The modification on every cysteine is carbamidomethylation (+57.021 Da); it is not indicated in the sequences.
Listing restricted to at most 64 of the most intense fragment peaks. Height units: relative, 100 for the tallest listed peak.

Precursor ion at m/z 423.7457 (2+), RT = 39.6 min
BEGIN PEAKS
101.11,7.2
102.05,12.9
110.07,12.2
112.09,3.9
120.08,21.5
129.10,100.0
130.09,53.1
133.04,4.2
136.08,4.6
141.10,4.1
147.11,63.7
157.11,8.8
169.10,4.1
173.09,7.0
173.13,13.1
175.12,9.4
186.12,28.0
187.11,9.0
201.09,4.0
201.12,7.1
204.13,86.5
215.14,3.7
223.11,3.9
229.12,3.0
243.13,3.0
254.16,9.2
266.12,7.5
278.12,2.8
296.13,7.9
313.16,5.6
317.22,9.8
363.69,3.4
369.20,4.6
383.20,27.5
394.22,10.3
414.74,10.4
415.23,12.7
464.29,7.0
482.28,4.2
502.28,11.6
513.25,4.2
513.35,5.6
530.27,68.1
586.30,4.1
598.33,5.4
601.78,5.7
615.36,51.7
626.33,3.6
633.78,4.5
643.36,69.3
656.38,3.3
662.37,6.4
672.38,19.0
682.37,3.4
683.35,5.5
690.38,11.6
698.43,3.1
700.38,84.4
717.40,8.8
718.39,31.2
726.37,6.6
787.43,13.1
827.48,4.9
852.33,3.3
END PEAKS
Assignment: RPEFLGK
Confidence in the match: 0.99
Mods: none
Monoisotopic mass: 845.4759 Da
Mass error: +1.1 ppm
Bond coverage: 6 of 6
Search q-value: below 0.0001
Residues whose order the peaks leave open: none
Peak identities:
BEGIN PEAKS
101.11,7.2 imm(K)
102.05,12.9 imm(E)
110.07,12.2 n/a
112.09,3.9 imm(R-NH3)
120.08,21.5 imm(F)
129.10,100.0 y1-H2O
130.09,53.1 y1-NH3
133.04,4.2 n/a
136.08,4.6 n/a
141.10,4.1 n/a
147.11,63.7 y1
157.11,8.8 n/a
169.10,4.1 n/a
173.09,7.0 n/a
173.13,13.1 n/a
175.12,9.4 n/a
186.12,28.0 y2-H2O
187.11,9.0 y2-NH3
201.09,4.0 n/a
201.12,7.1 n/a
204.13,86.5 y2
215.14,3.7 n/a
223.11,3.9 n/a
229.12,3.0 n/a
243.13,3.0 n/a
254.16,9.2 b2
266.12,7.5 n/a
278.12,2.8 n/a
296.13,7.9 n/a
313.16,5.6 n/a
317.22,9.8 y3
363.69,3.4 n/a
369.20,4.6 n/a
383.20,27.5 b3
394.22,10.3 n/a
414.74,10.4 prec-H2O^2+
415.23,12.7 prec-NH3^2+
464.29,7.0 y4
482.28,4.2 n/a
502.28,11.6 a4
513.25,4.2 b4-NH3
513.35,5.6 n/a
530.27,68.1 b4
586.30,4.1 n/a
598.33,5.4 n/a
601.78,5.7 n/a
615.36,51.7 a5
626.33,3.6 b5-NH3
633.78,4.5 n/a
643.36,69.3 b5
656.38,3.3 n/a
662.37,6.4 n/a
672.38,19.0 a6
682.37,3.4 b6-H2O
683.35,5.5 b6-NH3
690.38,11.6 y6
698.43,3.1 n/a
700.38,84.4 b6
717.40,8.8 n/a
718.39,31.2 n/a
726.37,6.6 n/a
787.43,13.1 n/a
827.48,4.9 n/a
852.33,3.3 n/a
END PEAKS

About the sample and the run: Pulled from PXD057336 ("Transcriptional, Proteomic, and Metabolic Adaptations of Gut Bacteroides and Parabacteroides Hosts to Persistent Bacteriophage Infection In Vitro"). Proteins were cut into peptides with trypsin. Which instrument and fragmentation? Orbitrap Exploris 480 and HCD.